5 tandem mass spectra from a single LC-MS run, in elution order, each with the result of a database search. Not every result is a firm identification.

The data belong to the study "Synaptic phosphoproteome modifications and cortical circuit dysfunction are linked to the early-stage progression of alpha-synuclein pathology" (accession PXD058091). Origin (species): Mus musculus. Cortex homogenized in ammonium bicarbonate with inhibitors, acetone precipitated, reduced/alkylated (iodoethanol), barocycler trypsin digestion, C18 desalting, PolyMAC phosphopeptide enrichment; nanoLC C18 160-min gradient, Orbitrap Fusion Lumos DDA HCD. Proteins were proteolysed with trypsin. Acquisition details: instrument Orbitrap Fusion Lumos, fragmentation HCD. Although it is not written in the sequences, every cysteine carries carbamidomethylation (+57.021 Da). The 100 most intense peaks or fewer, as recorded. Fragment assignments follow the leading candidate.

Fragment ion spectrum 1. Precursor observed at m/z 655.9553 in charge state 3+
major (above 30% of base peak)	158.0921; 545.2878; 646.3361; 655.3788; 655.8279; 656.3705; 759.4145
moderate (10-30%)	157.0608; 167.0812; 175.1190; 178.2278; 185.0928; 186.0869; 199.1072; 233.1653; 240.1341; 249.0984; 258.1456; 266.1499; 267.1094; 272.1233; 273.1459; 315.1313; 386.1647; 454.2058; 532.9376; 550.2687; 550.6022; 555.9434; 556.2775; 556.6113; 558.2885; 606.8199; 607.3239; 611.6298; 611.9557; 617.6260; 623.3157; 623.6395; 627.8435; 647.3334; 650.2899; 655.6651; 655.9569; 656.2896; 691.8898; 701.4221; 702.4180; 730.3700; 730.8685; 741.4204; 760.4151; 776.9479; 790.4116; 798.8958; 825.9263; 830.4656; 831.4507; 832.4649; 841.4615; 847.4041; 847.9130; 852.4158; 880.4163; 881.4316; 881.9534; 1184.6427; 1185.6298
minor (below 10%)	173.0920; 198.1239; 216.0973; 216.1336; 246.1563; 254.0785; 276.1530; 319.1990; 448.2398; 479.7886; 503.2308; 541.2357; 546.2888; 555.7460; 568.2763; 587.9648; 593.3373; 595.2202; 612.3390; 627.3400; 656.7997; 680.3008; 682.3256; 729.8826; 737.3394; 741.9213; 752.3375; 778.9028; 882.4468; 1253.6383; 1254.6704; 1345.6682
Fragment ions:
545.2878 → y4
646.3361 → y5
158.0921 → y1-NH3
759.4145 → y6
175.1190 → y1
273.1459 → y4^2
730.3700 → y12^2
647.3334 → y5 isotope
741.4204 → y6-H2O
730.8685 → y12^2 isotope
760.4151 → y6 isotope
655.9569 → precursor^3
798.8958 → y13^2
650.2899 → precursor-NH3^3
532.9376 → y13^3
595.2202 → b10-H2O^2
448.2398 → y3
546.2888 → y4 isotope
Call: DS[Phospho]SHERAESQLTPCIR
Confidence in the match: 0.45
Other contenders: DSS[Phospho]HERAESQLTPCIR (prob. 0.45)
Protein: BTB/POZ domain-containing protein 10 (Btbd10, Q80X66)
Location: 73-88
Taxon: Mus musculus
Observed mass: 1964.844 Da

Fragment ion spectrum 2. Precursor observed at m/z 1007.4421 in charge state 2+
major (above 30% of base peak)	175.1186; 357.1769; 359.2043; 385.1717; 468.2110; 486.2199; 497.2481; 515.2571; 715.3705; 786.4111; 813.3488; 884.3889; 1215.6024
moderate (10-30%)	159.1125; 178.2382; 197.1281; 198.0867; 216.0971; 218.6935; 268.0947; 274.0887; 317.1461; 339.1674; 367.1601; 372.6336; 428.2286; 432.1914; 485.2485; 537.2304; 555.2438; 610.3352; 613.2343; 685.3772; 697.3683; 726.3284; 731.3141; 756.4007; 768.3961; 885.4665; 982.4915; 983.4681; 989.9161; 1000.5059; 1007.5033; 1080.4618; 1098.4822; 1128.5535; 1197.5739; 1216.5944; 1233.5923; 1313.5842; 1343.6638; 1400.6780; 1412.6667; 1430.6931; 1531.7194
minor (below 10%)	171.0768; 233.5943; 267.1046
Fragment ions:
359.2043 → y3
486.2199 → b5
1215.6024 → y12-H3PO4
786.4111 → y8-H3PO4
884.3889 → y8
715.3705 → y7-H3PO4
468.2110 → b5-H2O
357.1769 → a4
515.2571 → y5-H3PO4
385.1717 → b4
813.3488 → y7
175.1186 → y1
1000.5059 → y10-H3PO4
555.2438 → b6-H2O
1313.5842 → y12
367.1601 → b4-H2O
1098.4822 → y10
1430.6931 → y14-H3PO4
216.0971 → internal SQ
428.2286 → y4-H3PO4
613.2343 → y5
1343.6638 → y13-H3PO4
317.1461 → internal TSQ
268.0947 → b3-H2O
198.0867 → internal SQ-H2O
171.0768 → a2
Call: [Gln->pyro-Glu]-QSSVTSQSQDVASLSS[Phospho]PSR
Confidence in the match: 0.95
Mods: cyclisation to pyroglutamate on the N-terminus and phosphorylation on S16
Share of listed intensity explained: 62%
Protein: Calcium-transporting ATPase (Atp2b2, S4R1C4)
Location: 1115-1133
Taxon: Mus musculus
Observed mass: 2012.870 Da

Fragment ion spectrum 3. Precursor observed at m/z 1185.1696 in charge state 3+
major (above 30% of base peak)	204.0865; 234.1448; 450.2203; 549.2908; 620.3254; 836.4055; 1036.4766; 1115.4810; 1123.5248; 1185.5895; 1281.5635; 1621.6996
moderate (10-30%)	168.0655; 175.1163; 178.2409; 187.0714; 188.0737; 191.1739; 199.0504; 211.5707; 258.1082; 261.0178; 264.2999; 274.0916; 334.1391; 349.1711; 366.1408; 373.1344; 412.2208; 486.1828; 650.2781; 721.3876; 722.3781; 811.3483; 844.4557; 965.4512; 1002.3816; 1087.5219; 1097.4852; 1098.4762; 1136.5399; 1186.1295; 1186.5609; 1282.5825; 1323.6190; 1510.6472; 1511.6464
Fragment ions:
450.2203 → y4
234.1448 → y2
620.3254 → y6
549.2908 → y5
1281.5635 → y13
1123.5248 → y11
836.4055 → y8
1036.4766 → y10
1115.4810 → b11-H3PO4
965.4512 → y9
349.1711 → y3
187.0714 → internal GE
721.3876 → y7
1097.4852 → y22^2
334.1391 → internal FGE
373.1344 → internal GEAD
258.1082 → internal GEA
412.2208 → b4-H2O
Call: LSQTAS[Phospho]EDSDVFGEADAIQNNGTSAEDTAVTDSK
Confidence in the match: 0.30
Other contenders: LSQTASEDS[Phospho]DVFGEADAIQNNGTSAEDTAVTDSK (prob. 0.25); LS[Phospho]QTASEDSDVFGEADAIQNNGTSAEDTAVTDSK (prob. 0.20); LSQT[Phospho]ASEDSDVFGEADAIQNNGTSAEDTAVTDSK (prob. 0.15)
Protein: Myelin basic protein (Mbp, P04370)
Location: 35-68
Taxon: Mus musculus
Observed mass: 3552.487 Da

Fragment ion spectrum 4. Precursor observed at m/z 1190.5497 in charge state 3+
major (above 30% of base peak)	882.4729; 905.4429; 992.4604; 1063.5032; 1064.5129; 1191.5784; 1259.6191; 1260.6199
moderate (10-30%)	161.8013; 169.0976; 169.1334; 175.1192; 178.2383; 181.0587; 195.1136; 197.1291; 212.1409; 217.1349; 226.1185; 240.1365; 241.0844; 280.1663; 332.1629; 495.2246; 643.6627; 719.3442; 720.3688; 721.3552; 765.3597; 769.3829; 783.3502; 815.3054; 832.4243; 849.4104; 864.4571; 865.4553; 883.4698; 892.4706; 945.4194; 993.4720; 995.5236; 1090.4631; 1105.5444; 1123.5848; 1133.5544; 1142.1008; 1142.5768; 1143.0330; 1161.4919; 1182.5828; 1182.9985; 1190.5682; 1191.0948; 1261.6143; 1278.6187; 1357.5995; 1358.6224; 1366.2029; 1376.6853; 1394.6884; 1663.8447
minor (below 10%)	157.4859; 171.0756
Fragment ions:
1259.6191 → y11-H3PO4
1260.6199 → y11-H3PO4 isotope
992.4604 → y8-H3PO4
1064.5129 → y9-H3PO4 isotope
1063.5032 → y9-H3PO4
905.4429 → y7-H3PO4
882.4729 → b9
864.4571 → b9-H2O
993.4720 → y8-H3PO4 isotope
175.1192 → y1
719.3442 → y6-H3PO4
769.3829 → b8
1261.6143 → y11-H3PO4 2nd isotope
1394.6884 → b15
1161.4919 → y9
865.4553 → b9-H2O isotope
1357.5995 → y11
883.4698 → b9 isotope
1376.6853 → b15-H2O
1105.5444 → b12-H2O
226.1185 → y3^2
1123.5848 → b12
332.1629 → internal SPF
169.1334 → internal PV-CO
197.1291 → internal PV
Call: GSSLSIHSLPSGPSSPFSTEEQPVASWAQS[Phospho]FER
Confidence in the match: 0.90
Mods: phosphorylation on S30
Share of listed intensity explained: 55%
Protein: Regulator of G-protein signaling 14 (Rgs14, P97492)
Location: 38-70
Taxon: Mus musculus
Observed mass: 3568.627 Da

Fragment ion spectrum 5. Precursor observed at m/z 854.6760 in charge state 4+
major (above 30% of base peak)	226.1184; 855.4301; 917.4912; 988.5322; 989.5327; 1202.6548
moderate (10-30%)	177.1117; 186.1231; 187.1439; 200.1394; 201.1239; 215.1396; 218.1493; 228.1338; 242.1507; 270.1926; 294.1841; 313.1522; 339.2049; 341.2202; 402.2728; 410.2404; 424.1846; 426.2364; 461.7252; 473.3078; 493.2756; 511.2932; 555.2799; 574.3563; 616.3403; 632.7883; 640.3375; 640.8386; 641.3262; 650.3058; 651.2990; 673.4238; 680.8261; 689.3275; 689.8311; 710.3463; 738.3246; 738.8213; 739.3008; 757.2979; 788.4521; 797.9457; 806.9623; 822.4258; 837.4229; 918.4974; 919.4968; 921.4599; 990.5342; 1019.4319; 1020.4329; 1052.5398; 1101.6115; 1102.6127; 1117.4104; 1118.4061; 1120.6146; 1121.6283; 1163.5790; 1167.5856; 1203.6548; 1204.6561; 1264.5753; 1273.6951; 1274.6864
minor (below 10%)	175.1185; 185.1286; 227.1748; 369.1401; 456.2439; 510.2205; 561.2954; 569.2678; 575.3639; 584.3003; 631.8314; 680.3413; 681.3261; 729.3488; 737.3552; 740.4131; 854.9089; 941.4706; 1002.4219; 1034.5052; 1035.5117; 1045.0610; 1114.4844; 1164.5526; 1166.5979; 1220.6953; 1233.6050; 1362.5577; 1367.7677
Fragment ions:
988.5322 → y10
917.4912 → y9
989.5327 → y10 isotope
1202.6548 → y12
788.4521 → y8
339.2049 → internal PQL
918.4974 → y9 isotope
689.8311 → b13-H3PO4^2 isotope
1203.6548 → y12 isotope
1101.6115 → y11
574.3563 → y6
402.2728 → y4
1273.6951 → y13
1118.4061 → b10-NH3
1117.4104 → b10-H2O
218.1493 → y2
738.3246 → b13^2
738.8213 → b13^2 isotope
689.3275 → b13-H3PO4^2
1102.6127 → y11 isotope
410.2404 → internal PQLA
673.4238 → y7
1204.6561 → y12 2nd isotope
426.2364 → internal SPQL
270.1926 → b2
632.7883 → b12-H3PO4^2
797.9457 → y16-NH3^2
200.1394 → y2-H2O
313.1522 → internal SPQ
201.1239 → y2-NH3
473.3078 → y5
341.2202 → internal INL
990.5342 → y10 2nd isotope
919.4968 → y9 2nd isotope
1264.5753 → b12-H3PO4
1362.5577 → b12
575.3639 → y6 isotope
Call: RLSNVS[Phospho]SS[Phospho]GSINLLESPQLATLAEDVTAALAK
Confidence in the match: 0.20
Other contenders: RLSNVS[Phospho]S[Phospho]SGSINLLESPQLATLAEDVTAALAK (prob. 0.15); RLSNVSS[Phospho]S[Phospho]GSINLLESPQLATLAEDVTAALAK (prob. 0.15); RLS[Phospho]NVS[Phospho]SSGSINLLESPQLATLAEDVTAALAK (prob. 0.10); other (prob. 0.40)
Observed mass: 3414.675 Da